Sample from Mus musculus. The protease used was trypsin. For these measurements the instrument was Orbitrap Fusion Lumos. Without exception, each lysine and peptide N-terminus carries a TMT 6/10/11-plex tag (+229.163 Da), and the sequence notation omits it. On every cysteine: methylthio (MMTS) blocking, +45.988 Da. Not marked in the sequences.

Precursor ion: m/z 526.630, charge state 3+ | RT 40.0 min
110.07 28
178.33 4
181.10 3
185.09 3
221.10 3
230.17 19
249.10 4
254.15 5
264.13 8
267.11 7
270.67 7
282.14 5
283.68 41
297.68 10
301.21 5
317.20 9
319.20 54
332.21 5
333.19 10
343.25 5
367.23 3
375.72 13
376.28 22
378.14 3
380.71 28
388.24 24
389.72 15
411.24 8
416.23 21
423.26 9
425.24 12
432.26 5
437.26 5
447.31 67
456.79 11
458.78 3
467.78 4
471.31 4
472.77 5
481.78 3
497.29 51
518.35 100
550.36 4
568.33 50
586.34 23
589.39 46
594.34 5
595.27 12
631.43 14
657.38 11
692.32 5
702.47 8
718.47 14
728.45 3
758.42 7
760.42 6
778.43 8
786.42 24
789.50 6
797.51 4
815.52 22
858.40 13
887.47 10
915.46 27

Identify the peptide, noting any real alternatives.
- SPT[Phospho]PPSIAAKA (prob. 98%)

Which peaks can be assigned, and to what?
447.31 (y2) | 518.35 (y3) | 589.39 (y4) | 702.47 (y5) | 789.50 (y6) | 317.20 (b1) | 595.27 (b3) | 692.32 (b4) | 497.29 (b3-H3PO4) | 594.34 (b4-H3PO4) | 778.43 (b6-H3PO4) | 858.40 (b6-H2O) | 264.13 (internal-PPS-H2O) | 282.14 (internal-PPS) | 797.51 (internal-PSIAAK) | 230.17 (tag ion)

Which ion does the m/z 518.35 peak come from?
Peak m/z 518.35 -> y3: the last 3 residues (AKA), charge 1+.

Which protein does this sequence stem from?
Titin (Ttn, A2ASS6), residues 264 to 274.